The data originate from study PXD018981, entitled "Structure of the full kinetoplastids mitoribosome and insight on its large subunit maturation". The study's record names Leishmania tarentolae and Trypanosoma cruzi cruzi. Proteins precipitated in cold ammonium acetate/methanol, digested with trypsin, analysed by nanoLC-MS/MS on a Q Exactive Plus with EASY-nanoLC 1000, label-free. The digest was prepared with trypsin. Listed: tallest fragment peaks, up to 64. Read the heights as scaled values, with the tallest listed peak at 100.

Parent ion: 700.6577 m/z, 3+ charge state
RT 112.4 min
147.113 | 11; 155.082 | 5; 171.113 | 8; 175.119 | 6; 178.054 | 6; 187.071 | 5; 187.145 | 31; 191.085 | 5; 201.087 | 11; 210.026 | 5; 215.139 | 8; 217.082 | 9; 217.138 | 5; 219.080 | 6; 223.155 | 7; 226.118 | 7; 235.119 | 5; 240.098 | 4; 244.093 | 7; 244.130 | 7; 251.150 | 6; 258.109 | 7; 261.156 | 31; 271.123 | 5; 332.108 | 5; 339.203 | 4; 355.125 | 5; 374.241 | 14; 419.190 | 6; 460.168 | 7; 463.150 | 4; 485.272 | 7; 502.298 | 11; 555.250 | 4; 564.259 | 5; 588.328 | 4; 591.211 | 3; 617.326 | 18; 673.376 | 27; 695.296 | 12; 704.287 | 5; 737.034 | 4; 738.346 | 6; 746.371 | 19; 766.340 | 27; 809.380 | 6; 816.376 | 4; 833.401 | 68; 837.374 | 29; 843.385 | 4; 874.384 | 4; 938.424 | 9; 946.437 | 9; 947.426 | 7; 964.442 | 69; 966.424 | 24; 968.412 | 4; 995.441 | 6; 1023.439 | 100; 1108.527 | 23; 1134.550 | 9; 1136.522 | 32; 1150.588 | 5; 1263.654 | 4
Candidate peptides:
1. MREFMAAEGIMSEDQLNK [0.99]
Elemental formula: C87H142N24O30S3 | Theoretical neutral mass: 2098.9486 Da | Cleavages seen: 14 of 17 | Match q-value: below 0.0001 | Protein: pyruvate dehydrogenase (acetyl-transferring) (LtaPh_1813400, A0A640KF87) | Residues: 311-328 | Protein's organism: Leishmania tarentolae | Residues whose order the peaks leave open: M1-F4
Peak annotations:
- y1, 147.113
- internal GI, 171.113
- internal EG, 187.071
- internal MS-CO, 191.085
- internal AE, 201.087
- internal SE, 217.082
- internal MS, 219.080
- internal AEG-H2O, 240.098
- internal DQ, 244.093
- y2-NH3, 244.130
- internal AEG, 258.109
- y2, 261.156
- b2-NH3, 271.123
- internal SED, 332.108
- y3, 374.241
- b7²⁺, 419.190
- internal SEDQ, 460.168
- internal MSED, 463.150
- y4-NH3, 485.272
- y4, 502.298
- b4, 564.259
- y5, 617.326
- b5, 695.296
- a6, 738.346
- y6, 746.371
- b6, 766.340
- a7, 809.380
- y7-NH3, 816.376
- y7, 833.401
- b7, 837.374
- a8, 938.424
- y8-H2O, 946.437
- y8-NH3, 947.426
- y8, 964.442
- b8, 966.424
- a9, 995.441
- b9, 1023.439
- a10, 1108.527
- y10, 1134.550
- b10, 1136.522